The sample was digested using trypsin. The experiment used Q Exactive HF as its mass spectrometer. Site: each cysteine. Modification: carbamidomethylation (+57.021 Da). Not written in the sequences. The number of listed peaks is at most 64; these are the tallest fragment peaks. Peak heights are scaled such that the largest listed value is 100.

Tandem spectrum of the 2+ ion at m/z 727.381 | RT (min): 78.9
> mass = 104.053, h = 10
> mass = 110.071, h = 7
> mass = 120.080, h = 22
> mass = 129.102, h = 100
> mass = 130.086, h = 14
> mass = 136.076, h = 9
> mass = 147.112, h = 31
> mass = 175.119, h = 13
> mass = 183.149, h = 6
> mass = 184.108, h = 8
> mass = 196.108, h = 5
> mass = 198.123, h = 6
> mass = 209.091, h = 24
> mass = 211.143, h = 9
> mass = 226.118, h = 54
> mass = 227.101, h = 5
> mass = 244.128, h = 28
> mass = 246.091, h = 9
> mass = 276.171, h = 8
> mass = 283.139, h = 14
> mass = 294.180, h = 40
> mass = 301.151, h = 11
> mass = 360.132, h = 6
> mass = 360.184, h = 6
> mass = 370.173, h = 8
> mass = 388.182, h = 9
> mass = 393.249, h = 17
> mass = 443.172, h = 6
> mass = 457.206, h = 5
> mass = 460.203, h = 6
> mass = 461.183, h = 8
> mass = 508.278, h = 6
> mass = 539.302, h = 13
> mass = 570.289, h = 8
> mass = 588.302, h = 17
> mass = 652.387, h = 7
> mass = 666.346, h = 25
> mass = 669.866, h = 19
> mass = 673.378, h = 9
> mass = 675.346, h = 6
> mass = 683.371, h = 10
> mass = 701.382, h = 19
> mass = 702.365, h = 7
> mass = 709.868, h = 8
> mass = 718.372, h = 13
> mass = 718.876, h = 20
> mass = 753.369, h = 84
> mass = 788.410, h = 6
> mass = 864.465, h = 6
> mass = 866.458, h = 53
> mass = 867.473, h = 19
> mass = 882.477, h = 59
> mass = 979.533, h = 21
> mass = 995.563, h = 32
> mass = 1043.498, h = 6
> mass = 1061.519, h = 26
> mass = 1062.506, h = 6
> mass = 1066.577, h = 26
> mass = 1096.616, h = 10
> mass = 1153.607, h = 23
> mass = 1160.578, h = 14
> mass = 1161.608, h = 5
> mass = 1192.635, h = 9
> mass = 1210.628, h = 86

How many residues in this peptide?
14 residues long.

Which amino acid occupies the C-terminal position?
That is lysine (K).

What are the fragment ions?
147.112 = y1+ +K; 294.180 = y2+ +F; 393.249 = y3+ +V; 508.278 = y4+ +D; 666.346 = y6+ +GT; 753.369 = y7+ +S; 866.458 = y8+ +I; 1066.577 = y10+ +SL; 1153.607 = y11+ +S; 1210.628 = y12+ +G; 669.866 = y13++ +K; 244.128 = b2+ +DK; 301.151 = b3+ +G; 388.182 = b4+ +S; 588.302 = b6+ +SL; 701.382 = b7+ +I; 788.410 = b8+ +S; 1061.519 = b11+ +GTD; 1160.578 = b12+ +V; 129.102 = y1-H2O+; 130.086 = y1-NH3+; 276.171 = y2-H2O+; 226.118 = b2-H2O+; 227.101 = b2-NH3+; 283.139 = b3-H2O+; 370.173 = b4-H2O+; 457.206 = b5-H2O+; 570.289 = b6-H2O+; 683.371 = b7-H2O+; 1043.498 = b11-H2O+; 718.372 = prec-H2O++; 120.080 = immonium F; 718.876 = prec-H2O++ 13C

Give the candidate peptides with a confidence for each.
DKGSSLISGTDVFK
Certainty: 0.99
Probable co-eluting peptide: MNNTIETILNHR [z=2] - 175.119 = y1+; 246.091 = b2+; 360.132 = b3+; 461.183 = b4+; 539.302 = y4+; 652.387 = y5+; 882.477 = y7+; 995.563 = y8+; 1096.616 = y9+